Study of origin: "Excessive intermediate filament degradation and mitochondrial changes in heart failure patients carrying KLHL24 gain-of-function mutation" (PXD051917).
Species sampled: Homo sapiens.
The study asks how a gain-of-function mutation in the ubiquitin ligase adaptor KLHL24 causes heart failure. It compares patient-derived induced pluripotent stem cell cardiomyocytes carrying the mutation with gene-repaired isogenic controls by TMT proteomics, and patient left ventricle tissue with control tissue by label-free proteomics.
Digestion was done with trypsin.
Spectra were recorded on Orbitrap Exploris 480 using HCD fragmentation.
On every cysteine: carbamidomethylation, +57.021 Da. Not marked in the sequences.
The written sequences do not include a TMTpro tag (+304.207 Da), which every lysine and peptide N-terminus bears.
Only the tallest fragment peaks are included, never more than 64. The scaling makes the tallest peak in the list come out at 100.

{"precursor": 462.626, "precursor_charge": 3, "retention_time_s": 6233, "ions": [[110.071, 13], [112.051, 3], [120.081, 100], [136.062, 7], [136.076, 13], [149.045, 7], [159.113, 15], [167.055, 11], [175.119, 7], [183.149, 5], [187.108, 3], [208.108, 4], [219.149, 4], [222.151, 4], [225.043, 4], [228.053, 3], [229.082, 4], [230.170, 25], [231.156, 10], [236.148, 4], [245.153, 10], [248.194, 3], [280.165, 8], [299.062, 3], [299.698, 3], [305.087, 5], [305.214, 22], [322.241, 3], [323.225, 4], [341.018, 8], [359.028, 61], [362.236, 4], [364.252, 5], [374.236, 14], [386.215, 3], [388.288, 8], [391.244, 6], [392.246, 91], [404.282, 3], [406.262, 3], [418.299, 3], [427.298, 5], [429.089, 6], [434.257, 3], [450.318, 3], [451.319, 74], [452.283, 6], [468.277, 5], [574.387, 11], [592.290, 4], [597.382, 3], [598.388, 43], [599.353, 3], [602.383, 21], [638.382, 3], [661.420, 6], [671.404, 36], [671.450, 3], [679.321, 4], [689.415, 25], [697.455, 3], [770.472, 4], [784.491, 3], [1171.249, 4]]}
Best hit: SPLSVFK (prob. 99%)
Modified residues: only the fixed ones; Formula: C53[13C]14H110N10[15N]4O16; Share of listed intensity explained: 59%; Backbone bonds with an ion: 5 of 6; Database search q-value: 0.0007; From protein: Peptidyl-glycine alpha-amidating monooxygenase (PAM, P19021); Residues: 23-29; Neutral mass: 1384.856 Da
Peak assignments: 120.081 immonium F, 392.246 b1, 451.319 y1, 598.388 y2, 671.404 b4-H2O, 689.415 b4, 305.214 tag ion, 602.383 b3, 159.113 int SV-CO, 574.387 a3, 661.420 a4, 364.252 a1, 770.472 b5-H2O, 187.108 int SV, 697.455 y3, 299.698 y2++, 784.491 y4